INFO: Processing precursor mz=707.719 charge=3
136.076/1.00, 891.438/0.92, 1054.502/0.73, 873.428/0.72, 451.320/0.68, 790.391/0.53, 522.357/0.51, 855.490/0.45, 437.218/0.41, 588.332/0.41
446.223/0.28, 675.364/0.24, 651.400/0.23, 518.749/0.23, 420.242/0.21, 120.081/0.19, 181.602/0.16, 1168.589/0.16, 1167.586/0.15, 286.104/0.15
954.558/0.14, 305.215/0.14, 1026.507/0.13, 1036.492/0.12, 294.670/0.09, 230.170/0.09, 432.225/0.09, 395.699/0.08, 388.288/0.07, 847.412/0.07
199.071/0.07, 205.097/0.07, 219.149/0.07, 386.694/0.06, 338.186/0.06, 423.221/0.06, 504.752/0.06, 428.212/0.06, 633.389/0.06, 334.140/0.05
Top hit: (tmtpro)-S(fo)PASDTYIVFGEAK(tmtpro)
Chance of being right: 0.90
Lower-ranked matches: none
Calculated mass: 2120.1287 Da | Explained intensity: 78% | Bond coverage: 11 of 13 | Taxon: Mus musculus | Precursor neutral mass: 2120.135 Da | Order taken from the database: P2-A3, F10-G11
What each peak is: immonium Y (136.076), b6 (891.438), b7 (1054.502), b6-H2O (873.428), y1 (451.320), b5 (790.391), y2 (522.357), y5 (855.490), b3 (588.332), b4 (675.364), y3 (651.400), b1 (420.242), immonium F (120.081), b8 13C (1168.589), b8 (1167.586), y6 (954.558), intact tag (305.215), a7 (1026.507), b7-H2O (1036.492), int(FG) (205.097), y3-H2O (633.389), int(FGE) (334.140)

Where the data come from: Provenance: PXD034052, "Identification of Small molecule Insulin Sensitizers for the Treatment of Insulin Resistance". The origin of the sample is Mus musculus. The study develops a luminescence-based high-throughput assay for GLUT4 translocation and identifies a small-molecule insulin sensitizer that acts through Unc119 proteins, independently of PPAR. Proteomics samples were TMTpro 16-plex labelled, pooled and fractionated, so each run holds a mix of conditions. Reduction, alkylation, SP3 cleanup, trypsin/Lys-C digestion, TMTpro-16plex labelling, pooling, basic pH reverse-phase fractionation (24 fractions, 12 analysed), stage-tip desalting, LC-MS/MS on Orbitrap Eclipse. Conditions of this sample: multiplex: pooled TMTpro-16plex channels of mixed experimental conditions. Enzyme used for proteolysis: trypsin. Instrument: Orbitrap Eclipse, HCD.